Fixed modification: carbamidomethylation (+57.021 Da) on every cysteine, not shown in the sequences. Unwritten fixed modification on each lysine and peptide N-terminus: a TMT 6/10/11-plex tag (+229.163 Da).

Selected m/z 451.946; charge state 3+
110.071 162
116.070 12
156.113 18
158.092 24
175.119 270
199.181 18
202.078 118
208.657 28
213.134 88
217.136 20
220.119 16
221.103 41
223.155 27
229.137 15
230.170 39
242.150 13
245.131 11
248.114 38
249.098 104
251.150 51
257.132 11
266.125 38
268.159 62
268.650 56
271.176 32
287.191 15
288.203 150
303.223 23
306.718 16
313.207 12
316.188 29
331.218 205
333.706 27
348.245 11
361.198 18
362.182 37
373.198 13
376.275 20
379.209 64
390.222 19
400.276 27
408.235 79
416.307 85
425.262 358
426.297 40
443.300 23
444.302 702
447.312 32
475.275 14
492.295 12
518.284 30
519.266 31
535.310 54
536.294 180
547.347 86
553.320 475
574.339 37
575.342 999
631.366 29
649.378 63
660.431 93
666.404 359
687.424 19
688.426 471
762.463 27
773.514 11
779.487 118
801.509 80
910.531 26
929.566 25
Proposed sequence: TIMLLQHLR - high, 99%
Modified residues: only the fixed ones
Explained intensity: 85%
Backbone bonds with an ion: 8 of 8
Order taken from the database: none
Assigned peaks: {"immonium H": 110.071, "y1-17": 158.092, "y1": 175.119, "y3^2": 213.134, "int. IM-28": 217.136, "int. HL-28": 223.155, "intact tag": 230.170, "int. LQ": 242.150, "int. IM": 245.131, "int. HL": 251.150, "int. QH": 266.125, "y4-17^2": 268.650, "y2-17": 271.176, "y2": 288.203, "a1": 303.223, "b1": 331.218, "y5^2": 333.706, "int. LQH": 379.209, "y3-17": 408.235, "a2": 416.307, "y3": 425.262, "b2": 444.302, "int. LLQH": 492.295, "y4-18": 535.310, "y4-17": 536.294, "a3": 547.347, "y4": 553.320, "b3": 575.342, "y5-17": 649.378, "a4": 660.431, "y5": 666.404, "b4": 688.426, "y6-17": 762.463, "a5": 773.514, "y6": 779.487, "b5": 801.509, "y7": 910.531, "b6": 929.566}

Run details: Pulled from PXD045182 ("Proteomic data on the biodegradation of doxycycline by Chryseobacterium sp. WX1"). Sample source (organism): Chryseobacterium sp. P567. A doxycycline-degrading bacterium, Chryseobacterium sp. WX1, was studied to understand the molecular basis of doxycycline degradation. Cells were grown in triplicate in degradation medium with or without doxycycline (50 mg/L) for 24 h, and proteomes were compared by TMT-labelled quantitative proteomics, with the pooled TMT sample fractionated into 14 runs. The sample: strain: WX1; material: cells; time: 24 h; medium: doxycycline degradation medium. The enzyme used for digestion was trypsin. Spectra were recorded on Orbitrap Exploris 480 using HCD fragmentation.